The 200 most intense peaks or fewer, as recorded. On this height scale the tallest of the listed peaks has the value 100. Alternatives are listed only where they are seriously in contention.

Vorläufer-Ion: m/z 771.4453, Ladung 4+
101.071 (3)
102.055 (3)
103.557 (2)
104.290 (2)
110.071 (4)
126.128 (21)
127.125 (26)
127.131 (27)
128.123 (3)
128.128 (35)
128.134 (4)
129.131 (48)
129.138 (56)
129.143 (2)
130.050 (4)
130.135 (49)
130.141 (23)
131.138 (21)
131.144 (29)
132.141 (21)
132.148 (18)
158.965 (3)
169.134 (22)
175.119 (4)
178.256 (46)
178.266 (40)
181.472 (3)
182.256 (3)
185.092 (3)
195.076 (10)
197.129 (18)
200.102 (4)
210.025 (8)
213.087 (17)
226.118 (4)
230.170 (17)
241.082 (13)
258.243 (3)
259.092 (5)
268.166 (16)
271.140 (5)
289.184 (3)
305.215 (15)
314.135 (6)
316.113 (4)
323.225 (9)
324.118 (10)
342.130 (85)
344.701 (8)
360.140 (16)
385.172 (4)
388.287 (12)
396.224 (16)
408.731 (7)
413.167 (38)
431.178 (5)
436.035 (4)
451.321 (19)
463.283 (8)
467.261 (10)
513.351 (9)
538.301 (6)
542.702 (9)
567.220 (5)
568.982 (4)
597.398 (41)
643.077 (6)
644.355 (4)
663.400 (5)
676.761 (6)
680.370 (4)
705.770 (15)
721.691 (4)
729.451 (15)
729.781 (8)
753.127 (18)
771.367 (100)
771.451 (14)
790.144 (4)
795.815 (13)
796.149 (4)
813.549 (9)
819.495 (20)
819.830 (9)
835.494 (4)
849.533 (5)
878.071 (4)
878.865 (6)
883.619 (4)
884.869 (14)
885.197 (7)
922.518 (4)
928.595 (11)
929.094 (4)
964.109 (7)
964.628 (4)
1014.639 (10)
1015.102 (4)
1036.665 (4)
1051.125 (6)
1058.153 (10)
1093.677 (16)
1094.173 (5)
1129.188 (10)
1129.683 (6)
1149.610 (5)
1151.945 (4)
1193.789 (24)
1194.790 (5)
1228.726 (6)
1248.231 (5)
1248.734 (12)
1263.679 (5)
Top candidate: (ac)-SETAPVAQAASTATEK(tmtpro)PAAAK(tmtpro)K(tmtpro)
How sure: 0.99
Modified residues: acetylation on the N-terminus, a TMTpro tag on K16, a TMTpro tag on K21 and a TMTpro tag on K22; Elemental formula: C116[13C]21H231N29[15N]6O43; Mass error: +0.9 ppm; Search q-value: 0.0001; Protein match: Histone H1.1 (H1-1, P43275); Location: 2-23; Species: Mus musculus; Observed mass: 3081.752 Da; Order not fixed by the main ion series: S1-E2, P5-V6, P17-A18
Peak annotations: 451.321 is y1 | 883.619 is y2 | 513.351 is y4^2+ | 1193.789 is y6 | 597.398 is y6^2+ | 813.549 is y7^2+ | 542.702 is y7^3+ | 878.071 is y8^2+ | 928.595 is y9^2+ | 964.109 is y10^2+ | 643.077 is y10^3+ | 1014.639 is y11^2+ | 676.761 is y11^3+ | 1058.153 is y12^2+ | 705.770 is y12^3+ | 1093.677 is y13^2+ | 729.451 is y13^3+ | 1129.188 is y14^2+ | 753.127 is y14^3+ | 795.815 is y15^3+ | 819.495 is y16^3+ | 884.869 is y18^3+ | 259.092 is b2 | 360.140 is b3 | 431.178 is b4 | 241.082 is b2-H2O | 342.130 is b3-H2O | 413.167 is b4-H2O | 102.055 is a1 | 771.451 is p^4+ | 169.134 is PV-CO internal | 197.129 is PV internal | 200.102 is AQ internal | 268.166 is APV internal | 271.140 is AQA internal | 396.224 is PVAQ internal | 467.261 is PVAQA internal | 538.301 is PVAQAA internal | 663.400 is TEK(tmtpro) internal | 101.071 is imm. Q | 305.215 is cleaved tag | 126.128 is reporter | 127.125 is reporter | 127.131 is reporter | 128.123 is reporter | 128.128 is reporter | 128.134 is reporter | 129.131 is reporter | 129.138 is reporter | 129.143 is reporter | 130.135 is reporter | 130.141 is reporter | 131.138 is reporter | 131.144 is reporter | 132.141 is reporter | 132.148 is reporter | 729.781 is y13^3+ iso1 | 796.149 is y15^3+ iso1 | 819.830 is y16^3+ iso1 | 885.197 is y18^3+ iso1 | 929.094 is y9^2+ iso1 | 1094.173 is y13^2+ iso1 | 1129.683 is y14^2+ iso1 | 1194.790 is y6 iso1

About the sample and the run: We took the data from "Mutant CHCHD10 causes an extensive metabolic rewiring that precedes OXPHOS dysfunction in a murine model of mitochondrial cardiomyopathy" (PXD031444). Species sampled: Mus musculus. Experimental condition: material: heart. Protein cleavage by trypsin. Instrument: Orbitrap Fusion Lumos; fragmentation: HCD.